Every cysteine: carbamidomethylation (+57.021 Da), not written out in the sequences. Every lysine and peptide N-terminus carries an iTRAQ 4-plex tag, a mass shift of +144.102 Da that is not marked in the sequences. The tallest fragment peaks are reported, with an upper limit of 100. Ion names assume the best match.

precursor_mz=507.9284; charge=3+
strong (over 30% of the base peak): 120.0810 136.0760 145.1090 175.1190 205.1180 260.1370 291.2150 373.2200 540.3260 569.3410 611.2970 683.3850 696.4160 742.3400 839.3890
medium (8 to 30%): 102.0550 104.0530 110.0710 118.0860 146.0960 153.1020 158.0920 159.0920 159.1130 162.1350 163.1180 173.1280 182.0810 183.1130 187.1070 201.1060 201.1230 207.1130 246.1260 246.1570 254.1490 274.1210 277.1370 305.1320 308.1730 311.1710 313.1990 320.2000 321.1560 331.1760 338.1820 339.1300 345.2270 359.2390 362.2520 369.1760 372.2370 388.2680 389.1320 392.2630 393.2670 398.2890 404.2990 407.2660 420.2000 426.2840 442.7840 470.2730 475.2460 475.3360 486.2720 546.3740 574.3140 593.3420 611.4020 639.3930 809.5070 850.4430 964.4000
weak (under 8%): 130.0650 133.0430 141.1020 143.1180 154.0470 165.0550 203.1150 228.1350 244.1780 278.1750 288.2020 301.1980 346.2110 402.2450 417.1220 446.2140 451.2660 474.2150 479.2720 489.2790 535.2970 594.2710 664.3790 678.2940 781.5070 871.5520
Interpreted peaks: 104.0530 is M immonium | 133.0430 is C(cam) immonium | 136.0760 is Y immonium | 145.1090 is whole tag | 158.0920 is y1-NH3+ | 175.1190 is y1+ | 260.1370 is b1+ | 311.1710 is internal-PVN | 321.1560 is y2-NH3+ | 338.1820 is y2+ | 345.2270 is a2+ | 373.2200 is b2+ | 389.1320 is internal-PMC | 420.2000 is y6++ | 451.2660 is y3+ | 470.2730 is b3+ | 569.3410 is b4+ | 594.2710 is y4-NH3+ | 611.2970 is y4+ | 683.3850 is b5+ | 742.3400 is y5+ | 839.3890 is y6+
Match: DIPVNPMCIYR [99%]
Elemental formula: C64[13C]3H108N17[15N]O18S2; Mass error: +2.1 ppm; Intensity explained: 36%; Bonds covered: 10 of 10; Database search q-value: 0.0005; From protein: Antithrombin-III (SERPINC1, P41361); Position in protein: 47-57; Protein's organism: Bos taurus; Neutral mass: 1520.763 Da

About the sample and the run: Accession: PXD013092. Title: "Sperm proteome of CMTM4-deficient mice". The sample analysed here came from Mus musculus. Experimental condition: material: sperm; itraq mix: Cmtm4 knockout and wild type. Enzyme used for proteolysis: trypsin. Analysis was carried out on Q Exactive.